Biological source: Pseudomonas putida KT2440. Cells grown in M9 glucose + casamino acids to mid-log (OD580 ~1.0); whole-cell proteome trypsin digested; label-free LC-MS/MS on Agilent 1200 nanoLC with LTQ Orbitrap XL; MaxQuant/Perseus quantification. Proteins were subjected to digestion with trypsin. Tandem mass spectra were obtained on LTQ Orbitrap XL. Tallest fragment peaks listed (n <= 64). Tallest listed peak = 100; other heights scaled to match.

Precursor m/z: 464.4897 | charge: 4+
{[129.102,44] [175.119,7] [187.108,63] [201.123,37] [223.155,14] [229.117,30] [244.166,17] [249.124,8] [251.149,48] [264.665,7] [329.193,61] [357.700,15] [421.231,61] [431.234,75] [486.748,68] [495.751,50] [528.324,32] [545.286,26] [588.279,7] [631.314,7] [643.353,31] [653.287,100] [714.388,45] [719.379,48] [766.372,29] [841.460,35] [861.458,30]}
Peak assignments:
y1: 175.119
int. VE-CO: 201.123
a2: 223.155
int. VE: 229.117
b2: 251.149
y5^2+: 264.665
y3: 329.193
y7^2+: 357.700
y8^2+: 431.234
y9-H2O^2+: 486.748
y9^2+: 495.751
y5: 528.324
y10^2+: 545.286
y6: 643.353
b6: 653.287
y7: 714.388
b7: 766.372
y8: 861.458
Putative peptide: HLESEGLVEFADAKGPR
Probability: 0.99
Mods: none | Formula: C81H127N23O27 | Bond coverage: 10 of 16 | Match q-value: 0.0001 | Protein match: Transcriptional regulator, GntR family (PP_3649, Q88GR9) | Residues: 64-80 | Residues whose order the peaks leave open: H1-L2, E3-G6, A13-K14, G15-P16